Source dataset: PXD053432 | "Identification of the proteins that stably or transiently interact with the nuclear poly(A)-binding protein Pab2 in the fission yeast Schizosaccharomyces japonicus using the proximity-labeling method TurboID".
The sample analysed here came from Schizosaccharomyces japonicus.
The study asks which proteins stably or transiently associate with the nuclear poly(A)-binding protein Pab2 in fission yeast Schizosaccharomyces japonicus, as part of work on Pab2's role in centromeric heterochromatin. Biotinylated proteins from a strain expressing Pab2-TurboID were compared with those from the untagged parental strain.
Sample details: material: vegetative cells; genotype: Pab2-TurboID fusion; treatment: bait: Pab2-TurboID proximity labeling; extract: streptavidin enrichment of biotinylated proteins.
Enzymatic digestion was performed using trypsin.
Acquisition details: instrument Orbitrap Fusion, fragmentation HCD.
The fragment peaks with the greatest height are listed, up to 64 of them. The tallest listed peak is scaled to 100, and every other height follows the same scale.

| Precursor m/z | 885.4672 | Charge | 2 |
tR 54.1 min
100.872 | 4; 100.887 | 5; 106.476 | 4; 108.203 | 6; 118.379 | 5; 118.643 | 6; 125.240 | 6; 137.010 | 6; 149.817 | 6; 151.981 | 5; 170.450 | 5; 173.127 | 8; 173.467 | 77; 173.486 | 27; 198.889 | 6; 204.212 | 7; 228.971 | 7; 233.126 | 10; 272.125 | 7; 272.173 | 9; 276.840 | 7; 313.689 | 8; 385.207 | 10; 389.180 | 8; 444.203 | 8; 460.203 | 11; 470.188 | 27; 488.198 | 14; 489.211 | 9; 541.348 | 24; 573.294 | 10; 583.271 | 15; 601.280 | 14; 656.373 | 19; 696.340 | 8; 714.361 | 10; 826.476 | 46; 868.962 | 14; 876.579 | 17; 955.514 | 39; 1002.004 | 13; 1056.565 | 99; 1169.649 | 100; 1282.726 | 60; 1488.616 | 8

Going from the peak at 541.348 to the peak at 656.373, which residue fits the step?
Delta = 115.025; match: aspartate (D) (residue mass 115.027).

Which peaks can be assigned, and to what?
272.173 y2 +PR, 541.348 y5 +GVL, 656.373 y6 +D, 826.476 y8 +GI, 955.514 y9 +E, 1056.565 y10 +T, 1169.649 y11 +L, 1282.726 y12 +I, 488.198 b5, 601.280 b6 +I, 714.361 b7 +L, 470.188 b5-H2O, 583.271 b6-H2O, 460.203 a5, 272.125 internal N(deam)GV, 385.207 internal N(deam)GVI

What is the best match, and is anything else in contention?
#1 SEN(deam)GVILTEGIDGVLPR, probable

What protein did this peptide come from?
2'-phosphotransferase (tpt1, B6K5D9), residues 170 to 186.